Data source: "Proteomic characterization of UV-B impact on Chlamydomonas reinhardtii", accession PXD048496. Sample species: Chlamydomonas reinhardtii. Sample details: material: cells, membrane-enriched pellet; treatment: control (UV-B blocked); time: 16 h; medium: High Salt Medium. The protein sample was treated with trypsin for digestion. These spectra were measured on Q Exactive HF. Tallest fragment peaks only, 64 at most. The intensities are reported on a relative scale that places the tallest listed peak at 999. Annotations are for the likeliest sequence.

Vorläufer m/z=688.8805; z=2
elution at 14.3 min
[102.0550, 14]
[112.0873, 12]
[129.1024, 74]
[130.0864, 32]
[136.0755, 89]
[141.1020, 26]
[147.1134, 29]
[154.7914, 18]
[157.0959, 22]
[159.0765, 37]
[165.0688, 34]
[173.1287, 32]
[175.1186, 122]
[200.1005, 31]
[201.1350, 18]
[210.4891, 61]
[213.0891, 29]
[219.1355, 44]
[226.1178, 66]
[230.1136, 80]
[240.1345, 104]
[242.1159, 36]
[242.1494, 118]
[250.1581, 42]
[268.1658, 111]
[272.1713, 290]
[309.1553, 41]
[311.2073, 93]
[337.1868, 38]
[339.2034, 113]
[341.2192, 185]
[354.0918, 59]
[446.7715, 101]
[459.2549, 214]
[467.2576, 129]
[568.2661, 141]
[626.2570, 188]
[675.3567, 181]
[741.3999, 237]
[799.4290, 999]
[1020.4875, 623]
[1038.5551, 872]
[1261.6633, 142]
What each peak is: 147.1134: y1 +K; 459.2549: y5; 799.4290: y9; 1038.5551: y12 +PAA; 268.1658: b3 +GPL; 339.2034: b4 +A; 129.1024: y1-H2O; 130.0864: y1-NH3; 250.1581: b3-H2O; 311.2073: a4; 226.1178: internal PAG; 240.1345: internal APA; 337.1868: internal PAAP
Suggested sequence: GPLAPAAPAATPAGSK, probability 0.90
PTMs: none
Molecular formula: C61H101N17O19
Calculated mass: 1375.7460 Da
Precursor mass error: +0.4 ppm
Intensity explained: 47%
Bond coverage: 5 of 15
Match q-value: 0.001
From protein: Uncharacterized protein (CHLRE_06g254600v5, A0A2K3DM91)
Organism: Chlamydomonas reinhardtii